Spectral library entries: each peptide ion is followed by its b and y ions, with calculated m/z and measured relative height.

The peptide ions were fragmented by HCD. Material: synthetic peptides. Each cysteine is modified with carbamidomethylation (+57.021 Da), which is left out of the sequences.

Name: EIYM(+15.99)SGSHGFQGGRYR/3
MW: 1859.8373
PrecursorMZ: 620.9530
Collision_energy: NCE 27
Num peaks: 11
175.119 8 y1
243.134 14 b2
406.197 6 b3
470.741 12 y8++
539.271 9 y9++
582.786 12 y10++
611.297 37 y11++
654.813 75 y12++
728.331 47 y13++
809.863 100 y14++
866.405 6 y15++

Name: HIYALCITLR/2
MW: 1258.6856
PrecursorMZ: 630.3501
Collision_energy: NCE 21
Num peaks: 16
175.119 1 y1
251.150 67 b2
288.203 1 y2
389.251 1 y3
414.214 7 b3
485.251 4 b4
502.335 1 y4
561.821 3 y9++
598.335 4 b5
662.365 7 y5
758.365 5 b6
775.449 6 y6
846.487 12 y7
871.449 3 b7
1009.550 100 y8
1122.634 10 y9

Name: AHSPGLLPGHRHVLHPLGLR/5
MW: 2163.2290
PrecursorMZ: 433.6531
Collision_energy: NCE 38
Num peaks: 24
175.119 22 y1
209.103 43 b2
278.184 19 y5++
288.203 2 y2
296.135 35 b3
345.224 26 y3
346.714 7 y6++
393.188 1 b4
445.602 1 y11+++
450.210 19 b5
458.309 29 y4
464.609 3 y12+++
491.613 2 b14+++
496.960 15 y13+++
521.319 3 y9++
555.361 100 y5
563.294 29 b6
599.370 1 y10++
667.899 3 y11++
692.420 12 y6
696.410 8 y12++
744.937 3 y13++
805.504 5 y7
1041.632 1 y9

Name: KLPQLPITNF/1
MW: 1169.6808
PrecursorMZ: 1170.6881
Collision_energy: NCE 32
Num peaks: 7
381.177 13 y3
467.298 11 b4
580.382 40 b5
591.314 100 y5
704.398 38 y6
790.519 14 b7
929.509 62 y8

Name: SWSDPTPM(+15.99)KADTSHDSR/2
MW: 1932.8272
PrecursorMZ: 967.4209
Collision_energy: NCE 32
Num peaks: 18
175.119 10 y1
262.151 100 y2
274.119 51 b2
377.178 11 y3
476.178 11 b4
514.237 7 y4
601.269 12 y5
630.786 88 y11++
674.278 14 b6
681.309 13 y12++
702.317 50 y6
729.836 68 y13++
817.344 18 y7
830.865 8 y15++
888.381 30 y8
1016.476 14 y9
1260.564 27 y11
1672.691 7 b15

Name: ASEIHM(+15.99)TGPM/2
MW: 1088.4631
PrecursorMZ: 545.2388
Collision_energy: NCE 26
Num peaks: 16
150.058 5 y1
159.076 24 b2
247.111 94 y2
288.119 10 b3
304.133 27 y3
422.187 12 b8++
466.204 9 y8++
470.713 22 b9++
509.720 20 y9++
538.262 12 b5
685.297 9 b6
689.275 26 y6
786.345 25 b7
802.359 20 y7
843.367 100 b8
931.401 26 y8

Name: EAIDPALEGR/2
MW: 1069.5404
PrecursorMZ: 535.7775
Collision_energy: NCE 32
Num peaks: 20
175.119 2 y1
201.087 23 b2
232.140 9 y2
273.156 1 y5++
314.171 2 b3
321.682 38 y6++
361.183 9 y3
379.196 4 y7++
429.198 2 b4
435.738 1 y8++
471.256 1 y9++
474.267 12 y4
526.251 1 b5
545.304 11 y5
597.288 1 b6
642.357 100 y6
710.372 1 b7
757.384 26 y7
870.468 8 y8
941.505 1 y9

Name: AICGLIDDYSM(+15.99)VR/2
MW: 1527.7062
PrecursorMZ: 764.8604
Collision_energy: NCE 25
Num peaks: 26
175.119 9 y1
185.128 13 b2
274.187 5 y2
345.159 25 b3
402.181 40 b4
421.223 5 y3
507.732 1 y8++
508.255 16 y4
515.265 43 b5
564.274 1 y9++
592.784 1 y10++
628.349 14 b6
671.318 18 y5
672.800 77 y11++
729.342 3 y12++
743.376 3 b7
786.345 22 y6
858.403 1 b8
901.372 100 y7
1014.456 92 y8
1021.466 2 b9
1127.540 16 y9
1184.562 44 y10
1255.533 1 b11
1344.592 22 y11
1354.602 1 b12

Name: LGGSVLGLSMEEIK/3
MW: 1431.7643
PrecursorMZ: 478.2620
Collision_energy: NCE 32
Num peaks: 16
147.113 33 y1
171.113 14 b2
228.134 3 b3
260.197 20 y2
325.165 2 y5++
368.681 2 y6++
389.239 9 y3
414.235 36 b5
518.282 29 y4
527.319 4 b6
584.340 11 b7
649.323 31 y5
736.355 100 y6
849.439 12 y7
906.460 45 y8
1019.544 7 y9

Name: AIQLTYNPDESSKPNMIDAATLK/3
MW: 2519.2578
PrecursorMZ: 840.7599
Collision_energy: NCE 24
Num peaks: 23
147.113 4 y1
185.128 35 b2
260.197 4 y2
313.187 100 b3
361.245 3 y3
426.271 22 b4
503.319 11 y5
527.319 23 b5
537.287 6 y10++
601.334 3 y11++
618.346 4 y6
688.366 5 y13++
690.382 9 b6
752.887 8 y14++
804.425 10 b7
858.927 94 y16++
915.949 61 y17++
976.513 3 y9
997.480 72 y18++
1048.004 98 y19++
1073.566 21 y10
1104.546 65 y20++
1168.576 20 y21++

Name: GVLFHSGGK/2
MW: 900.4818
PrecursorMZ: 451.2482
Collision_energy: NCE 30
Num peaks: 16
147.113 43 y1
157.097 43 b2
204.134 2 y2
243.127 13 y5++
261.156 13 y3
270.181 23 b3
316.661 22 y6++
348.188 51 y4
373.203 64 y7++
422.737 5 y8++
485.247 82 y5
554.309 3 b5
632.315 100 y6
641.341 2 b6
745.399 87 y7
755.383 13 b8